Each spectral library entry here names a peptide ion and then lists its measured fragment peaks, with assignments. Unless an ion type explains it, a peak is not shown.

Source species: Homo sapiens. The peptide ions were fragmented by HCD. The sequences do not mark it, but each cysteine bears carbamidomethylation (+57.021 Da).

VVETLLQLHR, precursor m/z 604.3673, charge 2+
171.151 Th / 85 "a2", 175.121 Th / 21 "y1"
187.146 Th / 3 "int. TL-CO", 199.146 Th / 43 "b2"
201.125 Th / 3 "int. VE-CO", 213.089 Th / 7 "int. ET-H2O"
215.141 Th / 3 "int. TL", 229.120 Th / 8 "int. VE"
231.100 Th / 3 "int. ET", 312.185 Th / 14 "y2"
326.174 Th / 8 "int. ETL-H2O", 328.189 Th / 9 "b3"
330.168 Th / 7 "int. VET", 344.184 Th / 4 "int. ETL"
390.253 Th / 3 "y6 2+", 411.227 Th / 8 "b4-H2O"
425.268 Th / 24 "y3", 429.241 Th / 4 "b4"
440.775 Th / 9 "y7 2+", 443.254 Th / 7 "int. VETL"
496.295 Th / 13 "y8-H2O 2+", 505.295 Th / 9 "y8 2+"
524.313 Th / 7 "b5-H2O", 535.313 Th / 3 "y4-H2O"
542.319 Th / 3 "b5", 553.326 Th / 33 "y4"
554.831 Th / 13 "y9 2+", 666.411 Th / 75 "y5"
779.493 Th / 33 "y6", 880.543 Th / 58 "y7"
991.573 Th / 17 "y8-H2O", 1009.588 Th / 100 "y8"
P(correct): 99%